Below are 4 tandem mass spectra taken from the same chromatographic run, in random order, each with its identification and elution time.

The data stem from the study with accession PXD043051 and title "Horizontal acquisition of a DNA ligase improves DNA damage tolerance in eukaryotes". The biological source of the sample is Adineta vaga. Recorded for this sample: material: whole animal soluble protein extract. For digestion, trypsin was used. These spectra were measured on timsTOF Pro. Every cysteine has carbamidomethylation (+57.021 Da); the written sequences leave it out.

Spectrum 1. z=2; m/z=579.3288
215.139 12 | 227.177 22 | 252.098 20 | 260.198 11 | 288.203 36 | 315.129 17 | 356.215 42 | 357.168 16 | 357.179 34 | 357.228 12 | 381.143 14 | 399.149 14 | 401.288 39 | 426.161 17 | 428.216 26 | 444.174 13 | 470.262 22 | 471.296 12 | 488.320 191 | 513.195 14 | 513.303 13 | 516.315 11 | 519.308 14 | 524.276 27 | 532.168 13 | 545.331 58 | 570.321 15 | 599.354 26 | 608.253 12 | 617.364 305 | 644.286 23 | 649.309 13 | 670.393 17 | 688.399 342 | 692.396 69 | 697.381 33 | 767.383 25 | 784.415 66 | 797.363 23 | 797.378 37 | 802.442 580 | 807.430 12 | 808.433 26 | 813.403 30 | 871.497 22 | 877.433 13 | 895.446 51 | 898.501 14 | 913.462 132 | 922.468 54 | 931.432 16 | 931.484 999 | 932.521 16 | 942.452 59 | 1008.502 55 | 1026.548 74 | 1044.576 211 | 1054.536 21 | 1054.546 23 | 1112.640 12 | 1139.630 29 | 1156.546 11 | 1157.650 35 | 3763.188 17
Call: LLENAESLLR
Match confidence: almost certain
Also possible: none
Fragment assignments:
215.139 12 none | 227.177 22 b2+ | 252.098 20 none | 260.198 11 none | 288.203 36 y2+ | 315.129 17 ENA internal | 356.215 42 b3+ | 357.168 16 none | 357.179 34 LEN internal | 357.228 12 none | 381.143 14 none | 399.149 14 none | 401.288 39 y3+ | 426.161 17 none | 428.216 26 LENA internal | 444.174 13 ENAE internal | 470.262 22 b4+ | 471.296 12 y4-NH3+ | 488.320 191 y4+ | 513.195 14 none | 513.303 13 none | 516.315 11 none | 519.308 14 none | 524.276 27 b5-NH3+ | 532.168 13 none | 545.331 58 none | 570.321 15 precursor-H2O++ | 599.354 26 y5-H2O+ | 608.253 12 none | 617.364 305 y5+ | 644.286 23 none | 649.309 13 none | 670.393 17 y6-H2O+ | 688.399 342 y6+ | 692.396 69 none | 697.381 33 none | 767.383 25 none | 784.415 66 none | 797.363 23 none | 797.378 37 none | 802.442 580 y7+ | 807.430 12 none | 808.433 26 none | 813.403 30 none | 871.497 22 none | 877.433 13 none | 895.446 51 none | 898.501 14 none | 913.462 132 none | 922.468 54 none | 931.432 16 none | 931.484 999 y8+ | 932.521 16 none | 942.452 59 none | 1008.502 55 none | 1026.548 74 none | 1044.576 211 y9+ | 1054.536 21 none | 1054.546 23 none | 1112.640 12 none | 1139.630 29 none | 1156.546 11 none | 1157.650 35 precursor+ | 3763.188 17 none
tR = 57.3 min

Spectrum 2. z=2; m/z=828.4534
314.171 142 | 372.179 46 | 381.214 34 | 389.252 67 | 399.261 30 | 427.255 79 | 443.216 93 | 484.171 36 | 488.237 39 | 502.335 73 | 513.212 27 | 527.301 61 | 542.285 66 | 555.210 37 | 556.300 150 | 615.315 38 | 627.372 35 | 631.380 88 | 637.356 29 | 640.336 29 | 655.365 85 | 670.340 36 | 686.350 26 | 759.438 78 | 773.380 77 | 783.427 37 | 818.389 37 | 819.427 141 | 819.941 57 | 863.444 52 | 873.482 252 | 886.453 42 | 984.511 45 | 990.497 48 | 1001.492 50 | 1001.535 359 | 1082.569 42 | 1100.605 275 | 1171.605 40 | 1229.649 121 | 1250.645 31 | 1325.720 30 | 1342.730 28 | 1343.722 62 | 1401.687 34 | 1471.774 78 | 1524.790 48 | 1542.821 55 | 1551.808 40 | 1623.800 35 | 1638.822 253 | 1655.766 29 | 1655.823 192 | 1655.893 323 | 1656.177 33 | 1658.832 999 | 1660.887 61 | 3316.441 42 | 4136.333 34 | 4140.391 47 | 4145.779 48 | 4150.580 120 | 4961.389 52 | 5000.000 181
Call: IAELEVQNQELITR
Match confidence: almost certain
Also possible: none
Fragment assignments:
314.171 142 b3+ | 372.179 46 ELE internal | 381.214 34 none | 389.252 67 y3+ | 399.261 30 a4+ | 427.255 79 b4+ | 443.216 93 AELE internal | 484.171 36 none | 488.237 39 none | 502.335 73 y4+ | 513.212 27 none | 527.301 61 none | 542.285 66 y9-NH3++ | 555.210 37 none | 556.300 150 b5+ | 615.315 38 none | 627.372 35 a6+ | 631.380 88 y5+ | 637.356 29 b6-H2O+ | 640.336 29 none | 655.365 85 b6+ | 670.340 36 none | 686.350 26 none | 759.438 78 y6+ | 773.380 77 none | 783.427 37 b7+ | 818.389 37 none | 819.427 141 none | 819.941 57 precursor-NH3++ | 863.444 52 none | 873.482 252 y7+ | 886.453 42 none | 984.511 45 y8-NH3+ | 990.497 48 none | 1001.492 50 none | 1001.535 359 y8+ | 1082.569 42 none | 1100.605 275 y9+ | 1171.605 40 none | 1229.649 121 y10+ | 1250.645 31 none | 1325.720 30 y11-NH3+ | 1342.730 28 y11+ | 1343.722 62 none | 1401.687 34 none | 1471.774 78 y12+ | 1524.790 48 y13-H2O+ | 1542.821 55 y13+ | 1551.808 40 none | 1623.800 35 none | 1638.822 253 none | 1655.766 29 none | 1655.823 192 none | 1655.893 323 precursor+ | 1656.177 33 none | 1658.832 999 none | 1660.887 61 none | 3316.441 42 none | 4136.333 34 none | 4140.391 47 none | 4145.779 48 none | 4150.580 120 none | 4961.389 52 none | 5000.000 181 none
tR = 53.5 min

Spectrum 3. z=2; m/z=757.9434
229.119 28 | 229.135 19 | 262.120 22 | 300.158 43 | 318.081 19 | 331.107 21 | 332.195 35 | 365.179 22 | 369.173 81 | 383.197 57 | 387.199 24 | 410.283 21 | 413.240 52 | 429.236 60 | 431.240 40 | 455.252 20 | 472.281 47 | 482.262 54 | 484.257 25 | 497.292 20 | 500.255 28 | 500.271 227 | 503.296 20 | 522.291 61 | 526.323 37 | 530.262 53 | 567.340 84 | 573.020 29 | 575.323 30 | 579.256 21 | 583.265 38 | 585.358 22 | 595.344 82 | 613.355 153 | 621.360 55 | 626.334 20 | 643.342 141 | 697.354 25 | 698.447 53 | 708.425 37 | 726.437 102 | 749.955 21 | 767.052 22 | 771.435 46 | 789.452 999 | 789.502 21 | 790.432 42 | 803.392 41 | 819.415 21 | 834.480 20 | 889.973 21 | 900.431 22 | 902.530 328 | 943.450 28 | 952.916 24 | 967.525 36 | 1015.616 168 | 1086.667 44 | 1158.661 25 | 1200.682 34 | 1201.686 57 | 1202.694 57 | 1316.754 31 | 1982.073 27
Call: SLLDALIPAVDFIK
Match confidence: almost certain
Also possible: none
Fragment assignments:
229.119 28 LD internal | 229.135 19 none | 262.120 22 none | 300.158 43 none | 318.081 19 none | 331.107 21 none | 332.195 35 none | 365.179 22 none | 369.173 81 none | 383.197 57 none | 387.199 24 none | 410.283 21 none | 413.240 52 LLDA internal | 429.236 60 b4+ | 431.240 40 none | 455.252 20 none | 472.281 47 none | 482.262 54 b5-H2O+ | 484.257 25 none | 497.292 20 none | 500.255 28 none | 500.271 227 b5+ | 503.296 20 none | 522.291 61 y4+ | 526.323 37 none | 530.262 53 PAVDF internal | 567.340 84 none | 573.020 29 none | 575.323 30 none | 579.256 21 none | 583.265 38 none | 585.358 22 a6+ | 595.344 82 b6-H2O+ | 613.355 153 b6+ | 621.360 55 y5+ | 626.334 20 none | 643.342 141 PAVDFI internal | 697.354 25 none | 698.447 53 a7+ | 708.425 37 b7-H2O+ | 726.437 102 b7+ | 749.955 21 none | 767.052 22 none | 771.435 46 y7-H2O+ | 789.452 999 y7+ | 789.502 21 none | 790.432 42 none | 803.392 41 none | 819.415 21 none | 834.480 20 none | 889.973 21 none | 900.431 22 none | 902.530 328 y8+ | 943.450 28 none | 952.916 24 none | 967.525 36 none | 1015.616 168 y9+ | 1086.667 44 y10+ | 1158.661 25 none | 1200.682 34 none | 1201.686 57 y11+ | 1202.694 57 y11+ 13C | 1316.754 31 none | 1982.073 27 none
tR = 99.0 min

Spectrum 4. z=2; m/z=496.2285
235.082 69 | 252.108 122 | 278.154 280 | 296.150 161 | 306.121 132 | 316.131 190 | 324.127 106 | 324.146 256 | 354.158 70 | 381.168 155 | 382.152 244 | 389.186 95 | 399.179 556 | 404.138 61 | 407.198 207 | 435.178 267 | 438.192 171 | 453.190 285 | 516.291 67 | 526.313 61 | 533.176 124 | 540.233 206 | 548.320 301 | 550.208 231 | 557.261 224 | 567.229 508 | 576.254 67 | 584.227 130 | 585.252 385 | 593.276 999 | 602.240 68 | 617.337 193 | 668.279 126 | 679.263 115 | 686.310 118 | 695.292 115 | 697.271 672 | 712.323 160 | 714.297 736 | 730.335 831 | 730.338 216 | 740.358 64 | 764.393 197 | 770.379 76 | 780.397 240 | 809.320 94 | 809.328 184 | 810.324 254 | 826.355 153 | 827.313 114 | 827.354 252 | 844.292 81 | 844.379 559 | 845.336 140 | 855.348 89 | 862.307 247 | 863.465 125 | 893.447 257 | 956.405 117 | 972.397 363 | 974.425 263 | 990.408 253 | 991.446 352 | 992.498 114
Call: FNHWEMK
Match confidence: almost certain
Also possible: none
Fragment assignments:
235.082 69 none | 252.108 122 NH internal | 278.154 280 y2+ | 296.150 161 HW-CO internal | 306.121 132 none | 316.131 190 WE internal | 324.127 106 none | 324.146 256 HW internal | 354.158 70 none | 381.168 155 b3-H2O+ | 382.152 244 b3-NH3+ | 389.186 95 y3-H2O+ | 399.179 556 b3+ | 404.138 61 none | 407.198 207 y3+ | 435.178 267 HWE-H2O internal | 438.192 171 NHW internal | 453.190 285 HWE internal | 516.291 67 none | 526.313 61 none | 533.176 124 none | 540.233 206 none | 548.320 301 none | 550.208 231 none | 557.261 224 a4+ | 567.229 508 NHWE internal | 576.254 67 y4-NH3+ | 584.227 130 HWEM internal | 585.252 385 b4+ | 593.276 999 y4+ | 602.240 68 none | 617.337 193 none | 668.279 126 none | 679.263 115 none | 686.310 118 a5+ | 695.292 115 none | 697.271 672 b5-NH3+ | 712.323 160 y5-H2O+ | 714.297 736 b5+ | 730.335 831 y5+ | 730.338 216 none | 740.358 64 none | 764.393 197 none | 770.379 76 none | 780.397 240 none | 809.320 94 none | 809.328 184 none | 810.324 254 none | 826.355 153 y6-H2O+ | 827.313 114 b6-H2O+ | 827.354 252 y6-NH3+ | 844.292 81 none | 844.379 559 y6+ | 845.336 140 b6+ | 855.348 89 none | 862.307 247 none | 863.465 125 none | 893.447 257 none | 956.405 117 none | 972.397 363 none | 974.425 263 none | 990.408 253 none | 991.446 352 precursor+ | 992.498 114 none
tR = 17.7 min